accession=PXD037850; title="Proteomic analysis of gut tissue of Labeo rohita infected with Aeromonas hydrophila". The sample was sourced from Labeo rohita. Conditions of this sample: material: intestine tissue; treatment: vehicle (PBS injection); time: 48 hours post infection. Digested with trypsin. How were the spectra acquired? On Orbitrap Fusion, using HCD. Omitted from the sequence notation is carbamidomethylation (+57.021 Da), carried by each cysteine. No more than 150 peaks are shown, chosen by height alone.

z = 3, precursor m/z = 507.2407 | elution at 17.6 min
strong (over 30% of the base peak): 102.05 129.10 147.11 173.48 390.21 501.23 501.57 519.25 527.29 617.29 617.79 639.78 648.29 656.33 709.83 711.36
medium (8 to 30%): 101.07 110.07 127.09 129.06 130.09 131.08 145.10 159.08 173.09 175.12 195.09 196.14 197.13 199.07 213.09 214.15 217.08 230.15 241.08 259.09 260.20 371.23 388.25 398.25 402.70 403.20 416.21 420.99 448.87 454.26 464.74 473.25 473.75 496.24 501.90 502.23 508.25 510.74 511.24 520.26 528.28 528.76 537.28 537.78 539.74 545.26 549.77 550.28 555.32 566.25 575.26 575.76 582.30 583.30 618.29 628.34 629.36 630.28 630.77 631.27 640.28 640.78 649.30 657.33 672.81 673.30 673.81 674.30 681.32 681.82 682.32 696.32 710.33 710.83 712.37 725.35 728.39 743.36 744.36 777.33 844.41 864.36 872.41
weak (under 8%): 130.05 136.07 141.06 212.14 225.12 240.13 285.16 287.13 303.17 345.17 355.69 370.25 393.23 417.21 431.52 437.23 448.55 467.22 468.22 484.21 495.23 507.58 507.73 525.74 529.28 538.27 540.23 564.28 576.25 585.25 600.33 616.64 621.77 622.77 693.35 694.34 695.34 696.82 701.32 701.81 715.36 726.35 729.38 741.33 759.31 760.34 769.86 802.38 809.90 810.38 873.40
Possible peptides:
- RQLEESEEESQR (0.90)
Mods: none | Chemical formula: C59H98N20O27 | Bonds covered: 10 of 11 | Source protein: Myosin-11-like isoform X1 (ROHU_015601, A0A498NNZ3) | Position in protein: 1725-1736 | Residues whose order the peaks leave open: R1-Q2
Labelled peaks:
b8^2+: 501.23
imm(E): 102.05
y5: 648.29
y4: 519.25
b4: 527.29
b5: 656.33
y3: 390.21
imm(Q): 101.07
y1: 175.12
b3: 398.25
b6-18: 725.35
b7: 872.41
y4-17: 502.23
y4 M+1: 520.26
y6: 777.33
a5: 628.34
b6: 743.36
y5-18: 630.28
y5 M+1: 649.30
y7: 864.36
a7: 844.41
b6 M+1: 744.36
b7 M+1: 873.40
a3: 370.25
y6-18: 759.31
b2: 285.16
a6: 715.36
y2: 303.17